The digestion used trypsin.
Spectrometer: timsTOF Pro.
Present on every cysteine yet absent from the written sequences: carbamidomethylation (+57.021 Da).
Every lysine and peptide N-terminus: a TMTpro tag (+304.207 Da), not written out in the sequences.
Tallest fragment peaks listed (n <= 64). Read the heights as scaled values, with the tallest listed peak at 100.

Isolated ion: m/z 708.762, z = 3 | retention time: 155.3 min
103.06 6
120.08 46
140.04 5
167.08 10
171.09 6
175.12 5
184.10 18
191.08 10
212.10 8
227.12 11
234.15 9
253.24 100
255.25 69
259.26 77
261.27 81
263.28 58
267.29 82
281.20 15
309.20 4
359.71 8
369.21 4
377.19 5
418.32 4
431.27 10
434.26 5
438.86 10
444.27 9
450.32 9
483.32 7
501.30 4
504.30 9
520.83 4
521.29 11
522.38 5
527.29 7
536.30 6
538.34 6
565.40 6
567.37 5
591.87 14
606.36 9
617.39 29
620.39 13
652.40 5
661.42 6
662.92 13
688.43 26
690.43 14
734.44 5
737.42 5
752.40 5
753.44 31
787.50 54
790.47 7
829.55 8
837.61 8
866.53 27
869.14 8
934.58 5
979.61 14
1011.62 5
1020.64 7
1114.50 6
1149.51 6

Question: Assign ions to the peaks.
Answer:
m/z 652.40: y3
m/z 753.44: y4
m/z 866.53: y5
m/z 979.61: y6
m/z 504.30: b3
m/z 617.39: b4
m/z 688.43: b5
m/z 787.50: b6
m/z 934.58: b7
m/z 431.27: int LAVF
m/z 120.08: immonium F

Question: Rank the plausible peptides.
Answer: {"AGALAVFPNLLTNSK": 0.99}